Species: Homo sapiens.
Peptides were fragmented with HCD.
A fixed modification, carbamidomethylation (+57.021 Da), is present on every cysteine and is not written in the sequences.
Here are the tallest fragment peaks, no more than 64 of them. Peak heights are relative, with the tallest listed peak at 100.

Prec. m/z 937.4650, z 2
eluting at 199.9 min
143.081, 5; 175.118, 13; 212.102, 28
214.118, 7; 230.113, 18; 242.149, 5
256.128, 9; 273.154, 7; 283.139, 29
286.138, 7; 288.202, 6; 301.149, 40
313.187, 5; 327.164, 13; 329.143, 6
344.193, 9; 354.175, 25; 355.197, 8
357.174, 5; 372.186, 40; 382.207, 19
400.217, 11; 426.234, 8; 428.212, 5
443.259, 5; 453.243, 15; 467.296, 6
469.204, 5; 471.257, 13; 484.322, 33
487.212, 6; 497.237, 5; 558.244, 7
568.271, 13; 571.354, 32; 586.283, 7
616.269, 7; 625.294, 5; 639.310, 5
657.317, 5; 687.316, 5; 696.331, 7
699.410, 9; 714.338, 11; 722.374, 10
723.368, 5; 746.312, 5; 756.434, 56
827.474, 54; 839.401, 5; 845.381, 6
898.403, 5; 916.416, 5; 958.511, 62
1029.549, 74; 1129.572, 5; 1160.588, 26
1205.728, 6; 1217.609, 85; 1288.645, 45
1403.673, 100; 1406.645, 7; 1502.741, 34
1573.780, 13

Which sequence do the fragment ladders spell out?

Charge 2+ and m/z 937.4650 put the neutral mass of the precursor at 1872.915 Da.

Stepping through the y ions from the C-terminus, beginning from water plus a proton (19.018):
y1 175.118: +156.100 = R
y2 288.202: +113.084 = L/I
y4 484.322: +196.120 = possibly P + V (order not shown)
y5 571.354: +87.032 = S
y6 699.410: +128.056 = Q
y7 756.434: +57.024 = G
y8 827.474: +71.040 = A
y9 958.511: +131.037 = M
y10 1029.549: +71.038 = A
y11 1160.588: +131.039 = M
y12 1217.609: +57.021 = G
y13 1288.645: +71.036 = A
y14 1403.673: +115.028 = D
y15 1502.741: +99.068 = V
y16 1573.780: +71.039 = A
Gap between the last y ion and the whole peptide (MH+): 300.14 = a gap, not read here

For the b series, read from the N-terminus and start from a proton (1.007):
b ion 230.113: +229.106 = possibly Q + T (order not shown)
b ion 301.149: +71.036 = A
b ion 372.186: +71.037 = A
b ion 471.257: +99.071 = V
b ion 586.283: +115.026 = D
b ion 657.317: +71.034 = A
b ion 714.338: +57.021 = G
b ion 845.381: +131.043 = M
b ion 916.416: +71.035 = A

Sequence with mass gaps: [229.106]AAVDAGMAMAGQS[196.120]LR. Read L as L or I.

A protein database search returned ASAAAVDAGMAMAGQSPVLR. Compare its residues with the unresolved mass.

The gap of 229.106 is ASA, calculated 229.106.
The gap of 196.120 is PV, calculated 196.121.
The peptide's calculated mass is 1872.919 Da.

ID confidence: near certain
Identified fragments:
int AA	143.081
y(1)	175.118
b(3)-H2O	212.102
int AAA	214.118
b(3)	230.113
int AAV	242.149
a(4)	273.154
b(4)-H2O	283.139
int AVD	286.138
y(2)	288.202
b(4)	301.149
int AAAV	313.187
a(5)	344.193
b(5)-H2O	354.175
int AAVD	357.174
b(5)	372.186
a(6)	443.259
b(6)-H2O	453.243
y(4)-NH3	467.296
b(6)	471.257
y(4)	484.322
b(7)-H2O	568.271
y(5)	571.354
b(7)	586.283
b(8)-H2O	639.310
b(8)	657.317
b(9)-H2O	696.331
y(6)	699.410
b(9)	714.338
y(7)	756.434
y(8)	827.474
b(10)	845.381
b(11)-H2O	898.403
b(11)	916.416
y(9)	958.511
y(10)	1029.549
y(11)	1160.588
y(12)	1217.609
y(13)	1288.645
y(14)	1403.673
y(15)	1502.741
y(16)	1573.780